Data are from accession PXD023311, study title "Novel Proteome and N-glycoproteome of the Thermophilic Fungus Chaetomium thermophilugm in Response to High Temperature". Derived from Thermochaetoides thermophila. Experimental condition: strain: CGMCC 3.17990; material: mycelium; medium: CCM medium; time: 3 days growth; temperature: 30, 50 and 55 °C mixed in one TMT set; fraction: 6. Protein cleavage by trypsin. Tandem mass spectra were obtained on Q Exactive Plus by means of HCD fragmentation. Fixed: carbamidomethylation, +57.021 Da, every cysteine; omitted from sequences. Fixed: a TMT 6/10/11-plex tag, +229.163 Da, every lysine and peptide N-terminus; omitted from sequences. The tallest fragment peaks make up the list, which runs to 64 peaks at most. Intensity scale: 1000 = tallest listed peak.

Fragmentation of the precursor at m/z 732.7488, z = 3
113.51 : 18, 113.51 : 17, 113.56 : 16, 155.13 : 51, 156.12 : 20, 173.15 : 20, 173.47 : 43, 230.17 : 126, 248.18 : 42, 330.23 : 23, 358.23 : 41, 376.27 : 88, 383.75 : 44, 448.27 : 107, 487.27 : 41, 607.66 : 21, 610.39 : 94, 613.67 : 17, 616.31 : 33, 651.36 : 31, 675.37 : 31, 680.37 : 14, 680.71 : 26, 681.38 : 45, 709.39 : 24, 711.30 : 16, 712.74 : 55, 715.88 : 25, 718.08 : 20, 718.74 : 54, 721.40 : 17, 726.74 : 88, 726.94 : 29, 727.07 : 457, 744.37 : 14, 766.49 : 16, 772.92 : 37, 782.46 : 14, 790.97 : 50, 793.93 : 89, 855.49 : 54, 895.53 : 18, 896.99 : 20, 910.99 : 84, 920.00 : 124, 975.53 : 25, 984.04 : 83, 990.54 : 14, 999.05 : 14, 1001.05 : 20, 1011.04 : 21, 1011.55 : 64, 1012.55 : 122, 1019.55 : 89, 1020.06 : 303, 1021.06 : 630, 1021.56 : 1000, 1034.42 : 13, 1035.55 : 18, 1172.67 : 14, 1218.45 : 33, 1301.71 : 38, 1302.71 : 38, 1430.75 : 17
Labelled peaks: 230.17 [tag ion], 330.23 [a1], 358.23 [b1], 376.27 [y1], 383.75 [y4++], 448.27 [y5++], 487.27 [b2], 610.39 [y3], 616.31 [b3], 651.36 [b7++], 715.88 [b8++], 726.74 [precursor-H2O+++], 726.94 [y8++], 727.07 [precursor-NH3+++], 744.37 [b4], 766.49 [y4], 782.46 [y9-NH3++], 790.97 [y9++], 793.93 [b9++], 855.49 [y10++], 895.53 [y5], 910.99 [b11++], 920.00 [y11++], 1172.67 [b6], 1301.71 [b7], 1302.71 [b7 iso1], 1430.75 [b8]
Top candidate: QEEQAKEERPHK (99%)
Chemical formula: C86[13C]12H161N24[15N]3O29
Calculated mass: 2195.2267 Da
Matched intensity: 37%
Protein match: Thiosulfate sulfurtransferase-like protein (CTHT_0029770, G0S8G2)
Residues: 99-110
Taxon: Chaetomium thermophilum
Measured neutral mass: 2195.225 Da
Order not fixed by the main ion series: A5-K6, P10-H11